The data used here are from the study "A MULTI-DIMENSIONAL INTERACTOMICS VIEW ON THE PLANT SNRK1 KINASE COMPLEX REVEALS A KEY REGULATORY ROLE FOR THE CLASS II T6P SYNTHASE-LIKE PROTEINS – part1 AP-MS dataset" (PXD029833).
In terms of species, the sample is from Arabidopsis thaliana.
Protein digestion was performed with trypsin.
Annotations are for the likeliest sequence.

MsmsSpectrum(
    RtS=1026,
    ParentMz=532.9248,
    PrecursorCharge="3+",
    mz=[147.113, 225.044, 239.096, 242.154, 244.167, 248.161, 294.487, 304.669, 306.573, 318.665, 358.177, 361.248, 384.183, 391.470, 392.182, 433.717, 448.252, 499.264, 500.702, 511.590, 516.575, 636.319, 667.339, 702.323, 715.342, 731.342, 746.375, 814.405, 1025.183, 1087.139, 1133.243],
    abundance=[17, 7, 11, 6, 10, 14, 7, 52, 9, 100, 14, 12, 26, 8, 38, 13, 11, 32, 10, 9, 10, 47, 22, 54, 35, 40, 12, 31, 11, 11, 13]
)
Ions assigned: 147.113 (y1) | 244.167 (y2) | 318.665 (b6 2+) | 358.177 (y6 2+) | 392.182 (b7 2+) | 499.264 (b5) | 511.590 (precursor-CH4SO 3+) | 636.319 (b6) | 715.342 (y6) | 814.405 (y7)
Putative IDs:
1) VRDAGHM[+15.9949]VPMDQPK	fair
2) VRDAGHMVPM[+15.9949]DQPK	speculative